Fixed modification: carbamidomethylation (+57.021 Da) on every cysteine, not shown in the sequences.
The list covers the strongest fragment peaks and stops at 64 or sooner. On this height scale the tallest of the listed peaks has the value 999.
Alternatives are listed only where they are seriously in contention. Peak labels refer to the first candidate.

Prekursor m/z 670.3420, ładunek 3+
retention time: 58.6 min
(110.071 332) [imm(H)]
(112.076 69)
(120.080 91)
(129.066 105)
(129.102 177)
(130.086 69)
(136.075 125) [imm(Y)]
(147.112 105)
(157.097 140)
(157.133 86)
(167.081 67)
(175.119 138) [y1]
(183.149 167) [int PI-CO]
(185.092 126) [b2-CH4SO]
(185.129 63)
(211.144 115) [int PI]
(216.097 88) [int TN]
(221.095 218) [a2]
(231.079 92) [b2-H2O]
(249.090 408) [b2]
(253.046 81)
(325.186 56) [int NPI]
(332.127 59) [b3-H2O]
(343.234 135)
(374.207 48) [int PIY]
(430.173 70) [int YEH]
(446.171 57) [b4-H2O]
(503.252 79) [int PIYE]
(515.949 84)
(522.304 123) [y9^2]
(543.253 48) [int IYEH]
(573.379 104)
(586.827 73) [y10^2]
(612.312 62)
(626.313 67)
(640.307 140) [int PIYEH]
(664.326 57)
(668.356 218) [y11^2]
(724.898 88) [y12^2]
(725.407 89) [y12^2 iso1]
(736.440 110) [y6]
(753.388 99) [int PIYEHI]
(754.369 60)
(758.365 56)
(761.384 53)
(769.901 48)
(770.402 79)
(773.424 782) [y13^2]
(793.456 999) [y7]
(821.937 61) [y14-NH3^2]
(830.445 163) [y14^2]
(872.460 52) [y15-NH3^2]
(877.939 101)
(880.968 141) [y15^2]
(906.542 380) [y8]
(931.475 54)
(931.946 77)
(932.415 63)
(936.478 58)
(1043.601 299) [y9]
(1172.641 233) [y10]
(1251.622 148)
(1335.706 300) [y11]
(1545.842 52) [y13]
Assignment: M(+15.99)TTNPIYEHIGYATLLR
Reliability: 99%
Other candidates: none close
PTMs: oxidation on M1; Mass error: -2.3 ppm; Matched intensity: 74%; Bond coverage: 11 of 16; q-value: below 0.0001; Observed mass: 2008.004 Da

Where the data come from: Organisms in this study: Homo sapiens and Mus musculus. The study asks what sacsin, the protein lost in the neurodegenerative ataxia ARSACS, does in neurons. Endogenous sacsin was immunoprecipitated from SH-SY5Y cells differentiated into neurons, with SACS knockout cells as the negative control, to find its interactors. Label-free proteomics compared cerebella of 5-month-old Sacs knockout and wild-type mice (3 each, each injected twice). Experimental condition: strain: C57BL/6; material: cerebellum; genotype: wild type; extract: whole tissue lysate (8 M urea); method: Orbitrap Exploris 480. Cleaved with trypsin. Fragmented using HCD.